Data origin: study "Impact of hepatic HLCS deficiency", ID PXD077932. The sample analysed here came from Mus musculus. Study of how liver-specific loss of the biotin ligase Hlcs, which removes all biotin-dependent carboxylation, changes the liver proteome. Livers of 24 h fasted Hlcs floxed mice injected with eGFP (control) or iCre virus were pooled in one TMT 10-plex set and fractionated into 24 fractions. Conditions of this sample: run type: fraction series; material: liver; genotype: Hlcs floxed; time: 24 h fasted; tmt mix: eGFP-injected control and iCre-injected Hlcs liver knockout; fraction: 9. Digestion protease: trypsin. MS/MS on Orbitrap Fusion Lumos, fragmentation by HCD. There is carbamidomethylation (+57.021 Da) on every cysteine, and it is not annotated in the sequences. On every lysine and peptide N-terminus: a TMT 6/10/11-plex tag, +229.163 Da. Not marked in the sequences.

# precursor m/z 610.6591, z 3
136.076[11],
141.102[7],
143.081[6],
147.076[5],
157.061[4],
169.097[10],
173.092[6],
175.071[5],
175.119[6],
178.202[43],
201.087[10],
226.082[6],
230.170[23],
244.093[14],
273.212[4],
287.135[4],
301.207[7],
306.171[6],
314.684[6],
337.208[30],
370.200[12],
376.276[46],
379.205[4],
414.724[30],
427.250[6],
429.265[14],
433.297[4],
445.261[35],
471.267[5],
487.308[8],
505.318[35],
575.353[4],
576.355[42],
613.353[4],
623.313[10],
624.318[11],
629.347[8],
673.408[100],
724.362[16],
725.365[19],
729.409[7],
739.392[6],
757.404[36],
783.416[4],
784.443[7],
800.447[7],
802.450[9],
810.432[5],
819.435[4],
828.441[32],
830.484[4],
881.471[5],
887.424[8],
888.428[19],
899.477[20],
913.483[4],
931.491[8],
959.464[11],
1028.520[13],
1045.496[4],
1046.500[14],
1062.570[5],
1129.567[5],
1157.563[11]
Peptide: AQP[Oxidation]SQAAEEPAEK
Match probability: 70%
Other contenders: anything else (confidence 30%)
Neutral mass: 1828.955 Da
Fragment ions:
136.076[11] = unassigned,
141.102[7] = PA-CO internal,
143.081[6] = AA internal,
147.076[5] = unassigned,
157.061[4] = unassigned,
169.097[10] = PA internal,
173.092[6] = P[Oxidation]S-CO internal,
175.071[5] = unassigned,
175.119[6] = unassigned,
178.202[43] = unassigned,
201.087[10] = P[Oxidation]S internal,
226.082[6] = unassigned,
230.170[23] = intact tag,
244.093[14] = unassigned,
273.212[4] = a1,
287.135[4] = SQA internal,
301.207[7] = b1,
306.171[6] = unassigned,
314.684[6] = unassigned,
337.208[30] = y4²⁺,
370.200[12] = unassigned,
376.276[46] = y1,
379.205[4] = unassigned,
414.724[30] = unassigned,
427.250[6] = unassigned,
429.265[14] = b2,
433.297[4] = unassigned,
445.261[35] = unassigned,
471.267[5] = unassigned,
487.308[8] = y2-H2O,
505.318[35] = y2,
575.353[4] = unassigned,
576.355[42] = y3,
613.353[4] = unassigned,
623.313[10] = unassigned,
624.318[11] = unassigned,
629.347[8] = b4,
673.408[100] = y4,
724.362[16] = unassigned,
725.365[19] = unassigned,
729.409[7] = a5,
739.392[6] = b5-H2O,
757.404[36] = b5,
783.416[4] = unassigned,
784.443[7] = y5-H2O,
800.447[7] = a6,
802.450[9] = y5,
810.432[5] = b6-H2O,
819.435[4] = unassigned,
828.441[32] = b6,
830.484[4] = unassigned,
881.471[5] = b7-H2O,
887.424[8] = unassigned,
888.428[19] = unassigned,
899.477[20] = b7,
913.483[4] = y6-H2O,
931.491[8] = y6,
959.464[11] = unassigned,
1028.520[13] = b8,
1045.496[4] = unassigned,
1046.500[14] = unassigned,
1062.570[5] = unassigned,
1129.567[5] = a9,
1157.563[11] = b9